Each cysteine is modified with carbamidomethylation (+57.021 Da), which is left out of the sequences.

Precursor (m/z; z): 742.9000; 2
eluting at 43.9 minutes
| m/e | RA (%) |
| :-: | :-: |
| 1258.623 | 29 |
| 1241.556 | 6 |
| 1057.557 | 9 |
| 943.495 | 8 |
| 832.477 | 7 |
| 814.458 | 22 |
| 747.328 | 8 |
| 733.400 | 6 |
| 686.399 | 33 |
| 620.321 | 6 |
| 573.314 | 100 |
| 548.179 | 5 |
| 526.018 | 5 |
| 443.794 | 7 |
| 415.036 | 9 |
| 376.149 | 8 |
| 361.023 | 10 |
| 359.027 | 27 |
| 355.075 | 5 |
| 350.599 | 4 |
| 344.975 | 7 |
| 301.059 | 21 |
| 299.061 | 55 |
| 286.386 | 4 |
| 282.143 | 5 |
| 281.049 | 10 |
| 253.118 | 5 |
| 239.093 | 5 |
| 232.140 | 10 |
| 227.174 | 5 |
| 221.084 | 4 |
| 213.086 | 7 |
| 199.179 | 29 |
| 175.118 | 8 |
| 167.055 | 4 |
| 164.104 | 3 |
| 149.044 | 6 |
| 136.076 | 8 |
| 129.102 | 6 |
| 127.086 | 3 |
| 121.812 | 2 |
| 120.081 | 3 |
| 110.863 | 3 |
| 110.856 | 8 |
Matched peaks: 175.118 is y1 | 199.179 is a2 | 227.174 is b2 | 232.140 is y2 | 573.314 is y5 | 686.399 is y6 | 814.458 is y7 | 943.495 is y8 | 1258.623 is y11
Shortlist:
* LISNNEQLPMLGR [fairly high, 90%]
Mods: none
Formula: C63H109N19O20S
Calculated monoisotopic mass: 1483.7817 Da
Backbone bonds with an ion: 7 of 12

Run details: Taxon: Homo sapiens. Spectra were acquired by HCD fragmentation.